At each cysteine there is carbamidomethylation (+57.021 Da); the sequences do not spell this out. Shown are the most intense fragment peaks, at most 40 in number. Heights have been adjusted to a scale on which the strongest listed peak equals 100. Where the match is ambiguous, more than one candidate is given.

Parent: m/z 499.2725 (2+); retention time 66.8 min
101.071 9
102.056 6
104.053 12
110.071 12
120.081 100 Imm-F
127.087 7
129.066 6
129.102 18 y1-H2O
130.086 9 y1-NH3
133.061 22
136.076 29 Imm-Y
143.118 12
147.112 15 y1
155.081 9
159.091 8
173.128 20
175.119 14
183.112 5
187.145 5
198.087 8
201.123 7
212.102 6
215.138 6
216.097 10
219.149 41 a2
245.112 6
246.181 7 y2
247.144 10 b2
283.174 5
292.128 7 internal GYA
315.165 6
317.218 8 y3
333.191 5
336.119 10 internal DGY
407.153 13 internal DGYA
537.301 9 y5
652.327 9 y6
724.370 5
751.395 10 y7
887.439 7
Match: VFVDGYAVK
Estimated confidence: 0.99
Could also be: none found
Formula: C48H72N10O13
Theoretical neutral mass: 996.5280 Da
Precursor error: +2.4 ppm
Explained intensity: 58%
Backbone bonds with an ion: 6 of 8
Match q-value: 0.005
Observed mass: 996.530 Da
Termini: one end was not made by the enzyme
Order not shown by the fragments: V1-F2, G5-Y6

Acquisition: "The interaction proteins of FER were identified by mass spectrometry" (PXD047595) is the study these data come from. Organism: Arabidopsis thaliana. The digesting enzyme was trypsin. Instrument: Q Exactive Plus (fragmentation by HCD).